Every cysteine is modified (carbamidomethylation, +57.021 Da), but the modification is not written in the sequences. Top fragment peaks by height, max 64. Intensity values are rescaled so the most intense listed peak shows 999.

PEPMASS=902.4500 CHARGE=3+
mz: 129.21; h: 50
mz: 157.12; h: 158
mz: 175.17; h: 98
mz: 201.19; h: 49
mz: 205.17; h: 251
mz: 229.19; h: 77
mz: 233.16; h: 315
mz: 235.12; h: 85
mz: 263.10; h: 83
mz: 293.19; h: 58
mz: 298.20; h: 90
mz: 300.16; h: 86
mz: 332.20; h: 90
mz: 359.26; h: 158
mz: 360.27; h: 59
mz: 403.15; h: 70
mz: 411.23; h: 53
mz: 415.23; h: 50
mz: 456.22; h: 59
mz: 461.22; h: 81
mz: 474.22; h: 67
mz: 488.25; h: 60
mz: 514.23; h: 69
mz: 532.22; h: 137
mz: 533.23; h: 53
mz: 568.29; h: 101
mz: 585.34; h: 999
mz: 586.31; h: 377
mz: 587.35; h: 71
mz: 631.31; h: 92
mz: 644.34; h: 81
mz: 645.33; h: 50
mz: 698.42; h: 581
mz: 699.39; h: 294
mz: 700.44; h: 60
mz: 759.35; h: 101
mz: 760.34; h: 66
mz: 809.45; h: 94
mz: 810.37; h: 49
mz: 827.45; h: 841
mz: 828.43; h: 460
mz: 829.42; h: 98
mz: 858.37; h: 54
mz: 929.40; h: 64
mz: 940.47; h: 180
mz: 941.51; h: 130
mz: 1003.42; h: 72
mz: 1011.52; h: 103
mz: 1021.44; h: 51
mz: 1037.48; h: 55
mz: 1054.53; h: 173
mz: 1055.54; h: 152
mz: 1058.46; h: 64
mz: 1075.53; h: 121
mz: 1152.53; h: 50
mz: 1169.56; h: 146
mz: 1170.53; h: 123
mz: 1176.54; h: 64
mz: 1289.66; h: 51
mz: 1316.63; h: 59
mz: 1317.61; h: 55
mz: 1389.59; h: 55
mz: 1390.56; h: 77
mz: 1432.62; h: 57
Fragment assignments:
585.34,y5
827.45,y7
698.42,y6
828.43,y7 iso1
586.31,y5 iso1
233.16,b2
699.39,y6 iso1
205.17,a2
1054.53,y9
157.12,y1-18
359.26,y3
1169.56,y10
532.22,b5
1170.53,y10 iso1
568.29,y5-17
759.35,b7
175.17,y1
809.45,y7-18
631.31,b6
332.20,b3
461.22,b4
1003.42,b9
514.23,b5-18
488.25,y4
1316.63,y11
293.19,y5^2
1389.59,b13
1317.61,y11 iso1
533.23,b5 iso1
1152.53,y10-17
810.37,y7-18 iso1
Rank 1: TMVEAVKDETGLDFDNLELPEAIR
Estimated confidence: 99%
Chemical formula: C117H189N29O42S | Calculated monoisotopic mass: 2704.3266 Da | Mass error: +0.6 ppm | Matched intensity: 71% | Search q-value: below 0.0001 | Organism: Trichodesmium erythraeum | Residues the ladder does not order: T1-M2, D8-E9, T10-D13, N16-L17, A22-I23

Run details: The biological material was derived from Trichodesmium erythraeum IMS101. Enzymatic digestion was performed using trypsin. Spectra from Orbitrap Fusion. The fragment scans are low resolution (about ±0.5 m/z).